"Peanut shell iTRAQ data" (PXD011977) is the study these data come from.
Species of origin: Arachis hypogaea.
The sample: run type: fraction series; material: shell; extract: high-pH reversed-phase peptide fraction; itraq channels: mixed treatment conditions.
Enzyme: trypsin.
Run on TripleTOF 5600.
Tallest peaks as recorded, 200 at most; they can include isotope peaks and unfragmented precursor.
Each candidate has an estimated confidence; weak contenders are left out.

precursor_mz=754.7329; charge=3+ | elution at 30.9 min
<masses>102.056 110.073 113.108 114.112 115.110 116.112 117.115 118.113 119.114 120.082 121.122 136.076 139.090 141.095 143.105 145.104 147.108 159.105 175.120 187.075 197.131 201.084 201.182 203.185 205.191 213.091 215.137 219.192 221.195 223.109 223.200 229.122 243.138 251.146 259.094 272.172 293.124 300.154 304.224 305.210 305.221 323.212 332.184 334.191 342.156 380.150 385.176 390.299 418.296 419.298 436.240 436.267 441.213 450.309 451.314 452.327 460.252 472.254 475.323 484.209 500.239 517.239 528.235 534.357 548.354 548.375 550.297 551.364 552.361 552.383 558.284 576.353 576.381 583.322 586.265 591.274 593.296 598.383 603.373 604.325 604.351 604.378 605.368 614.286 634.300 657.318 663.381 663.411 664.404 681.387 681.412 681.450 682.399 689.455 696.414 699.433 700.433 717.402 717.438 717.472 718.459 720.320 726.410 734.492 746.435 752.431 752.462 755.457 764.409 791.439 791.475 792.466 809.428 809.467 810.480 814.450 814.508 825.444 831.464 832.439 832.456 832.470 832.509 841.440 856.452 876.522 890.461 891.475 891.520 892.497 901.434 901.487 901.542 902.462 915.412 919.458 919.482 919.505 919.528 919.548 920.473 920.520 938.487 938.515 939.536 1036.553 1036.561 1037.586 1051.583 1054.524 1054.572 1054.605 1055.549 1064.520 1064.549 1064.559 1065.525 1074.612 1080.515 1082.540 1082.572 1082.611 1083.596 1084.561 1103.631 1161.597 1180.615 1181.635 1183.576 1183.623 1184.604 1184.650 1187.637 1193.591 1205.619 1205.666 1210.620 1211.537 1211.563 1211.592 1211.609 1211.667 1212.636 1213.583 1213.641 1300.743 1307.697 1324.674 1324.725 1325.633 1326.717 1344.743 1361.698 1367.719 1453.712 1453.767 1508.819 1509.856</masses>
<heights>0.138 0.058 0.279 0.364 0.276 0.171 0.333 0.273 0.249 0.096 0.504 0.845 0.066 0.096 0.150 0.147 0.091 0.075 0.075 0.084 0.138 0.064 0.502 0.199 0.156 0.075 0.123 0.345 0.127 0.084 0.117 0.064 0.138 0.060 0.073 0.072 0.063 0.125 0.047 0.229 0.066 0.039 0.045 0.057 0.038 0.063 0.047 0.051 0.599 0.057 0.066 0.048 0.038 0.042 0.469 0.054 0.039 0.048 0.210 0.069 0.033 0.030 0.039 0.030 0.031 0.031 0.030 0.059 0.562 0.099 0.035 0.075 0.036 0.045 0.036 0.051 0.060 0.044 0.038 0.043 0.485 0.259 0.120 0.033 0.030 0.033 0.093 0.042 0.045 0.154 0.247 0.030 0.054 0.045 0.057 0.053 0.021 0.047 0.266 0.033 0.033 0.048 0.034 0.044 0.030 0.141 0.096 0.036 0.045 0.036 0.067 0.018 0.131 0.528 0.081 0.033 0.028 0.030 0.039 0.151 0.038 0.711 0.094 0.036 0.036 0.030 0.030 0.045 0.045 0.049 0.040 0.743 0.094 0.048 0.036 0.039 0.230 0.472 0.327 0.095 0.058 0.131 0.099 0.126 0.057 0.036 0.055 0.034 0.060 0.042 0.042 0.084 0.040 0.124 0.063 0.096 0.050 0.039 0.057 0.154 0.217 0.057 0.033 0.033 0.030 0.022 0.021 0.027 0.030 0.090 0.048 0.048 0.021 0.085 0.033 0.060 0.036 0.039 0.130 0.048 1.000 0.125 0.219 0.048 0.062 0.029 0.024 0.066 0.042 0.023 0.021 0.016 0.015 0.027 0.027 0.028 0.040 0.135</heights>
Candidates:
* (itraq8)-LGELDSYEIEGAETK(itraq8) [99%]
Chemical formula: C85[13C]14H160N22[15N]2O35; Calculated monoisotopic mass: 2261.1888 Da; Error: -5.3 ppm; Intensity explained: 50%; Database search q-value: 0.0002; Order taken from the database: none
Interpreted peaks: 102.056: immonium E; 113.108: reporter; 114.112: reporter; 115.110: reporter; 116.112: reporter; 117.115: reporter; 118.113: reporter; 119.114: reporter; 121.122: reporter; 136.076: immonium Y; 300.154: internal GEL; 305.210: tag ion; 390.299: a(1); 418.296: b(1); 419.298: b(1) 13C; 451.314: y(1); 475.323: b(2); 534.357: y(2)-H2O; 552.361: y(2); 604.351: b(3); 681.412: y(3); 699.433: b(4)-H2O; 700.433: b(4)-H2O 13C; 717.438: b(4); 752.431: y(4); 809.467: y(5); 814.450: b(5)-H2O; 832.470: b(5); 901.487: b(6)-H2O; 919.505: b(6); 938.515: y(6); 1051.583: y(7); 1054.572: a(7); 1064.559: b(7)-H2O; 1082.572: b(7); 1180.615: y(8); 1193.591: b(8)-H2O; 1211.609: b(8); 1324.674: b(9); 1453.712: b(10)